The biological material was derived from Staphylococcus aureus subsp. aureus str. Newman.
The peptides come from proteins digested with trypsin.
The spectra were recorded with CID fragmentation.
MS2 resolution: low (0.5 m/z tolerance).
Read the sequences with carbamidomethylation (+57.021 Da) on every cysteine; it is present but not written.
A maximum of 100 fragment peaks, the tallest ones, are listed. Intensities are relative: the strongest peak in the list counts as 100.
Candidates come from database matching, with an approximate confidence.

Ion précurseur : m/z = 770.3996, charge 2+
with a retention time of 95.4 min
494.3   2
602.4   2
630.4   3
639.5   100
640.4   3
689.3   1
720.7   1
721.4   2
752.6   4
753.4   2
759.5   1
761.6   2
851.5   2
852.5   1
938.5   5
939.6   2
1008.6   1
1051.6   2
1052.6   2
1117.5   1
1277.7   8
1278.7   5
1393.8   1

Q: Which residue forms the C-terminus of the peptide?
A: Lysine, written K.

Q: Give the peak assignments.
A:
ion	m/z
y_4	494.3
y_6 +EE	752.6
y_8 +SV	938.5
y_9 +L	1051.6
y_11 +PE	1277.7
y_11++	639.5
b_5	602.4
b_12	1393.8
y_11-H2O++	630.4
y_6 iso1	753.4
y_8 iso1	939.6
y_9 iso1	1052.6
y_11 iso1	1278.7

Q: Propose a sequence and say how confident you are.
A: VYPELSVEEAYIK
ID confidence: 0.99

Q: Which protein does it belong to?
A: Aminopeptidase PepS (pepS, A0A0H3K9D2), residues 161 to 173.